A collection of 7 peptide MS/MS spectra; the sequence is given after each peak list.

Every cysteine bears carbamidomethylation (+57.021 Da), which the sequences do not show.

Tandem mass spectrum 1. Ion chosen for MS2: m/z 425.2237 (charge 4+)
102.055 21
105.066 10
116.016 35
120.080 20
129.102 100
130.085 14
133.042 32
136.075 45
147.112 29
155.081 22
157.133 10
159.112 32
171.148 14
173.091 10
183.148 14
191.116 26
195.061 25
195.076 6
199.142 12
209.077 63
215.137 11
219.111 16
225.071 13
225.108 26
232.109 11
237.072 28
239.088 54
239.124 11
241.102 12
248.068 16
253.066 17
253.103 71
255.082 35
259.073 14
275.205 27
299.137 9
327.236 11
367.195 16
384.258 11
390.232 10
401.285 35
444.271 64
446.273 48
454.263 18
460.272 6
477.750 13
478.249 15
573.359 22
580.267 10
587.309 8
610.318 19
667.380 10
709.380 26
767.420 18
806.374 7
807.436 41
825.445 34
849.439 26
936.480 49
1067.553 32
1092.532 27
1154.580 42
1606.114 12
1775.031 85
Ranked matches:
* KVVGCSCVVVKDYGK, 0.99
Modifications: only the fixed ones
Bonds covered: 9 of 14
Identified fragments: 147.112: y1, 367.195: y3, 610.318: y5, 709.380: y6, 454.263: y8^2, 1067.553: y9, 1154.580: y10, 327.236: b3, 384.258: b4, 129.102: y1-H2O, 130.085: y1-NH3, 849.439: parent^2, 133.042: Imm-C(cam), 136.075: Imm-Y

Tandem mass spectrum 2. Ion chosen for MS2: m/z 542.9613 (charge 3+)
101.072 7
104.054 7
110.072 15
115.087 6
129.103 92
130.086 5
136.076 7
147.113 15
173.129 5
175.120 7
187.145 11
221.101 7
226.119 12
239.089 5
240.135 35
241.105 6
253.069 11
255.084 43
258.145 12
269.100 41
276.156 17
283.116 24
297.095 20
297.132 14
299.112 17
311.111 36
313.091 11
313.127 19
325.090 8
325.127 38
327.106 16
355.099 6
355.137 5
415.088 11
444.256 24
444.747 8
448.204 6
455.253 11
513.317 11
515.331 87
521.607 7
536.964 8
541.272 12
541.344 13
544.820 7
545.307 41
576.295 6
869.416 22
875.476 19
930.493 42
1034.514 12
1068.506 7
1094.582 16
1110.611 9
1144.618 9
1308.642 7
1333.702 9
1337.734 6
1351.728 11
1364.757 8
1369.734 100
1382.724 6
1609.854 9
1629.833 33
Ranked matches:
* EKPQTLPSAVKGDEK, 0.99
Modifications: none
Bonds covered: 7 of 14
Identified fragments: 147.113: y1, 276.156: y2, 448.204: y4, 576.295: y5, 930.493: y9, 1144.618: y11, 1369.734: y13, 258.145: b2, 1351.728: b13, 129.103: y1-H2O, 130.086: y1-NH3, 240.135: b2-H2O, 1333.702: b13-H2O, 536.964: parent-H2O^3, 101.072: Imm-Q

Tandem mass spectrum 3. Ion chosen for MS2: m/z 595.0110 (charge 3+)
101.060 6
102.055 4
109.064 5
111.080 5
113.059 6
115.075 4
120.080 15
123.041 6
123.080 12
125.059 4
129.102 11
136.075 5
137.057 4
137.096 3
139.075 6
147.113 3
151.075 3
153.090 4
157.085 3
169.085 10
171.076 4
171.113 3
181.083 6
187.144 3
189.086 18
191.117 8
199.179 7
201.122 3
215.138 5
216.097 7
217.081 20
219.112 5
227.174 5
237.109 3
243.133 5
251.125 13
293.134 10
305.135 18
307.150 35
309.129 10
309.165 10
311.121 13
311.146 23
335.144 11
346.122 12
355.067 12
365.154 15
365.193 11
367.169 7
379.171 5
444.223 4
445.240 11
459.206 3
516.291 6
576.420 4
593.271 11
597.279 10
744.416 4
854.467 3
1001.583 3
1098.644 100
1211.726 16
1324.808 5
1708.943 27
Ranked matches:
* SEEILIPTEIIEKLR, 0.90
Modifications: none
Bonds covered: 6 of 14
Species: Mus musculus
Identified fragments: 1001.583: y8, 1098.644: y9, 1211.726: y10, 1324.808: y11, 217.081: b2, 346.122: b3, 459.206: b4, 189.086: a2, 102.055: Imm-E

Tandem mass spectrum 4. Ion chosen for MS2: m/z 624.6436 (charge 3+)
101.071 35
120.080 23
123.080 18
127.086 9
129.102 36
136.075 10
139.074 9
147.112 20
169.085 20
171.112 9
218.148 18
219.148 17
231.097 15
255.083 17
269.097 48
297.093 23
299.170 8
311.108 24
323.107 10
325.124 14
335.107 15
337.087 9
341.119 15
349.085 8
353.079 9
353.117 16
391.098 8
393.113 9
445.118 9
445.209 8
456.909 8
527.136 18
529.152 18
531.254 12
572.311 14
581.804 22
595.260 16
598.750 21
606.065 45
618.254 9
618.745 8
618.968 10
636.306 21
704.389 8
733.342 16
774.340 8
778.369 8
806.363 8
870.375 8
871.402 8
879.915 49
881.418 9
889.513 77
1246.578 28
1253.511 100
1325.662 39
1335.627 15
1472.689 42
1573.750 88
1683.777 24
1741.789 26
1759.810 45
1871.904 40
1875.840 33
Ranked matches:
* IGQTM(ox)YGTGSGVTKQEAK, 0.99
Modifications: oxidation on M5
Bonds covered: 9 of 17
Species: Mus musculus
Identified fragments: 147.112: y1, 218.148: y2, 704.389: y6, 581.804: y12^2, 1325.662: y13, 1472.689: y14, 1573.750: y15, 879.915: y17^2, 171.112: b2, 299.170: b3, 129.102: y1-H2O, 778.369: y15-H2O^2, 1683.777: y16-H2O, 1741.789: y17-NH3, 871.402: y17-NH3^2, 618.968: parent-NH3^3, 1871.904: parent, 101.071: Imm-Q, 136.075: Imm-Y

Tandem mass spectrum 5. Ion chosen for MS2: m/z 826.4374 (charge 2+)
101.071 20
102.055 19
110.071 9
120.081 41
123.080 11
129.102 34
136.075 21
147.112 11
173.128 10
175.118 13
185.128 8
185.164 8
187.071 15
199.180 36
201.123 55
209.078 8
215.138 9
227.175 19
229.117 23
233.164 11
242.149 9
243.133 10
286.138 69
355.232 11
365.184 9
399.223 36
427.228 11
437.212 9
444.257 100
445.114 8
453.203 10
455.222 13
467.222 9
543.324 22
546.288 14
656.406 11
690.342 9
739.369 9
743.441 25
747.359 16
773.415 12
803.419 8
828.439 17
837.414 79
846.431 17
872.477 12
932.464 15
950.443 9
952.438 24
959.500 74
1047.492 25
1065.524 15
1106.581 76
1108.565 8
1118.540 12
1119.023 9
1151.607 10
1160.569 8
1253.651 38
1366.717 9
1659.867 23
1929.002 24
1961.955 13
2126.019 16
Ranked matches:
* DAVLFFSESLVPTAR, 0.99
Modifications: none
Bonds covered: 10 of 14
Species: Mus musculus
Identified fragments: 175.118: y1, 444.257: y4, 543.324: y5, 656.406: y6, 743.441: y7, 872.477: y8, 1106.581: y10, 1253.651: y11, 1366.717: y12, 187.071: b2, 286.138: b3, 399.223: b4, 546.288: b5, 427.228: y4-NH3, 173.128: internal SL-CO, 201.123: internal SL, 102.055: Imm-E, 120.081: Imm-F

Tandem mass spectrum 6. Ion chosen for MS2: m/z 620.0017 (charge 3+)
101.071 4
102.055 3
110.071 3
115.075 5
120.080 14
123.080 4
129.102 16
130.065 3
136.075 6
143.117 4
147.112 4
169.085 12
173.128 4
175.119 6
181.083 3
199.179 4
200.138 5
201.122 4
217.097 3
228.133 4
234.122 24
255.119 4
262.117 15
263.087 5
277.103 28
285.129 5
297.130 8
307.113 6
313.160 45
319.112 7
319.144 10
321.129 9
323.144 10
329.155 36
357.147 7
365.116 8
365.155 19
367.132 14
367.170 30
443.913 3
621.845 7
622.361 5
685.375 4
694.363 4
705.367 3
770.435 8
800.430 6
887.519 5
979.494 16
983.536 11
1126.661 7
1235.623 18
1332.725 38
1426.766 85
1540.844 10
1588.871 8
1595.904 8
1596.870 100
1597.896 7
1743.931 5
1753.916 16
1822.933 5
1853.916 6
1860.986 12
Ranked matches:
* NFGIGQDIQPKRDLTR, 0.90
Modifications: none
Bonds covered: 7 of 15
Identified fragments: 175.119: y1, 1126.661: y9, 685.375: y11^2, 1426.766: y12, 770.435: y13^2, 1596.870: y14, 1743.931: y15, 262.117: b2, 705.367: y12-NH3^2, 234.122: a2, 228.133: internal GIG, 101.071: Imm-Q, 120.080: Imm-F

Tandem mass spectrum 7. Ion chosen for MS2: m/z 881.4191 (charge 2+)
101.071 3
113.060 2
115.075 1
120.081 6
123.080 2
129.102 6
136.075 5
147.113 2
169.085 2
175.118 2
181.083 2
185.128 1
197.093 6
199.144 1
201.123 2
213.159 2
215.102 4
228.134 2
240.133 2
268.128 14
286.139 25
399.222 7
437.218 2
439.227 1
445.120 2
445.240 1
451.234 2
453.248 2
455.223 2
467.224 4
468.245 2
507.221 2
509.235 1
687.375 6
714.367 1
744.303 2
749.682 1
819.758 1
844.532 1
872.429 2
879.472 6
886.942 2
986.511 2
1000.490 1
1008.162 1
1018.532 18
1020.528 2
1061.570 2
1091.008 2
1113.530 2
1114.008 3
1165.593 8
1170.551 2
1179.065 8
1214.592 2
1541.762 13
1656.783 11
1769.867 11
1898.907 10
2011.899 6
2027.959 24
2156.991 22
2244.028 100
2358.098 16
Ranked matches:
* GYM(ox)TQFPSFPSWLGK, 0.90
Modifications: oxidation on M3
Bonds covered: 5 of 14
Species: Mus musculus
Identified fragments: 147.113: y1, 687.375: y6, 1018.532: y9, 1165.593: y10, 1541.762: y13, 744.303: b6, 129.102: y1-H2O, 872.429: parent-H2O^2, 101.071: Imm-Q, 120.081: Imm-F, 136.075: Imm-Y

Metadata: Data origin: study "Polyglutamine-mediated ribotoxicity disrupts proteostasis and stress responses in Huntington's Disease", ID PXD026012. Species listed for the study: Homo sapiens and Mus musculus. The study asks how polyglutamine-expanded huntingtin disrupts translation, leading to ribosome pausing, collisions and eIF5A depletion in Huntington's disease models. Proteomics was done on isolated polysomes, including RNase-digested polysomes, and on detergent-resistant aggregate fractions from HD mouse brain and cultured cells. Polysome or detergent-resistant aggregate proteins precipitated with methanol-chloroform, reduced, alkylated and trypsin digested in urea. Peptides were separated by nanoLC on a C18 EASY-Spray column and analysed by data-dependent MS/MS on a Q Exactive Plus or Orbitrap Elite. Protein digestion was performed with trypsin. Peaks come from MaxQuant's processed lists, in which most multiply charged fragments are given as 1+.